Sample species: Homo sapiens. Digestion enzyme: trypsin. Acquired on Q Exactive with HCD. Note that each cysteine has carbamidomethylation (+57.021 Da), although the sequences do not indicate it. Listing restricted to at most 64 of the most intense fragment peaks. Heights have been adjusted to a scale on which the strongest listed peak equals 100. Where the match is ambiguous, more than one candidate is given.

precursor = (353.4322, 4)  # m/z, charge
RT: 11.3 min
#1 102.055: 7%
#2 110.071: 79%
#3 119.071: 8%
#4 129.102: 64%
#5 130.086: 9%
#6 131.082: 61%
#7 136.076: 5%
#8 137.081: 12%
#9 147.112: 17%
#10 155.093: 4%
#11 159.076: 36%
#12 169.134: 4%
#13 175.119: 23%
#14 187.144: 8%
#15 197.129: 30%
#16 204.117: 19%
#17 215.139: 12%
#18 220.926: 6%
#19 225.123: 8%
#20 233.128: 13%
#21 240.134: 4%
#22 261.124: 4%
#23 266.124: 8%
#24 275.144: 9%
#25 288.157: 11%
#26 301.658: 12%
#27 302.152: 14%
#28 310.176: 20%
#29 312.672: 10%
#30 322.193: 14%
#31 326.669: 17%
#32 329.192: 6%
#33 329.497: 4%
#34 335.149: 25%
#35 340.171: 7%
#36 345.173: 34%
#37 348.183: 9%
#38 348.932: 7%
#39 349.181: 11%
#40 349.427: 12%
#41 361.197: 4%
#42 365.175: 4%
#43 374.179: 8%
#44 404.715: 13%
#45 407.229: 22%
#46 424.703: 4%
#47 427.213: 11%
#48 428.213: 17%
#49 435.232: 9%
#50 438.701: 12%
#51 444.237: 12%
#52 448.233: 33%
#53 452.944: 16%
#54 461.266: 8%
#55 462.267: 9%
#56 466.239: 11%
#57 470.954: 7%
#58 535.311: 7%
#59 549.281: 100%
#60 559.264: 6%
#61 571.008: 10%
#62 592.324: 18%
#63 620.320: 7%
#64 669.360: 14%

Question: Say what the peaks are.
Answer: 147.11: y1 +K, 310.18: y2 +Y, 407.23: y3 +P, 204.12: y3^2+, 361.20: y6^2+ +GEK, 404.72: y7^2+ +S, 266.12: b2 +HQ, 466.24: b4 +IS, 302.15: b5^2+ +H, 374.18: b7^2+ +SG, 438.70: b8^2+ +E, 129.10: y1-18, 130.09: y1-17, 448.23: b4-18, 365.18: b7-18^2+, 348.93: prec-18^4+, 102.06: immonium E, 110.07: immonium H, 136.08: immonium Y, 349.18: prec-18^4+ isotope

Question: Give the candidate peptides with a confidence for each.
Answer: HQISHSGEKPYK (0.99)

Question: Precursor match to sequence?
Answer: The calculated m/z comes out at 353.4336, for an error of -3.9 ppm.